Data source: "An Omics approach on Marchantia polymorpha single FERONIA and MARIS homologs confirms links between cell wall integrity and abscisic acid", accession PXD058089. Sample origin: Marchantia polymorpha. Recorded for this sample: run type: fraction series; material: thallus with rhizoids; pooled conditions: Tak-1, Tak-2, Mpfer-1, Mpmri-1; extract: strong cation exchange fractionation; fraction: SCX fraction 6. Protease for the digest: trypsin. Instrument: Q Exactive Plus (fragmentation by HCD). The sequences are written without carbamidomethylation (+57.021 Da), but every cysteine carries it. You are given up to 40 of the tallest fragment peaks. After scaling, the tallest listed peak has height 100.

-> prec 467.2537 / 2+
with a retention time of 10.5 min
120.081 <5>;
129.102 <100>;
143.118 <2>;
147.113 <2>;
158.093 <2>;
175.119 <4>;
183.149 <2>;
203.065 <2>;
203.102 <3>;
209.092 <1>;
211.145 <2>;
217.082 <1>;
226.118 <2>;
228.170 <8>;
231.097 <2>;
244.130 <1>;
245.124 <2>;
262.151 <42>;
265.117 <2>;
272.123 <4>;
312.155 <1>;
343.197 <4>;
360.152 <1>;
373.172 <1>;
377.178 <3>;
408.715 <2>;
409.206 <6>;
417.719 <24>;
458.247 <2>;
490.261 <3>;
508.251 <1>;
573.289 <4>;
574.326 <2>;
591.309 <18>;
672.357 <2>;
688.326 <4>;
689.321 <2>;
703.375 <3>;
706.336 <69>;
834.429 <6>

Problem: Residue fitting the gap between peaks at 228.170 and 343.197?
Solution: Between the peaks lies a gap of 115.027, matching aspartate (D), for which the residue mass is 115.027.

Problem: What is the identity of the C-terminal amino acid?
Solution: That is arginine (R).

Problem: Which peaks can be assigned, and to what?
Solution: {"706.336": "y6", "262.151": "y2", "417.719": "y7²⁺", "591.309": "y5", "228.170": "b2", "409.206": "y7-NH3²⁺", "834.429": "y7", "343.197": "b3", "175.119": "y1", "688.326": "y6-H2O", "377.178": "y3", "490.261": "y4", "458.247": "prec-H2O²⁺", "408.715": "y7-H2O²⁺", "672.357": "b6", "245.124": "y2-NH3", "211.145": "b2-NH3", "203.065": "DS internal", "158.093": "y1-NH3", "244.130": "KD internal", "360.152": "y3-NH3", "217.082": "DT internal"}

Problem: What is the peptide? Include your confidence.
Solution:
- VKDTLDSR, 99%

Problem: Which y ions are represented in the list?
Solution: y1, y2, y3, y4, y5, y6 and y7.

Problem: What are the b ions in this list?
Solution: b2, b3 and b6.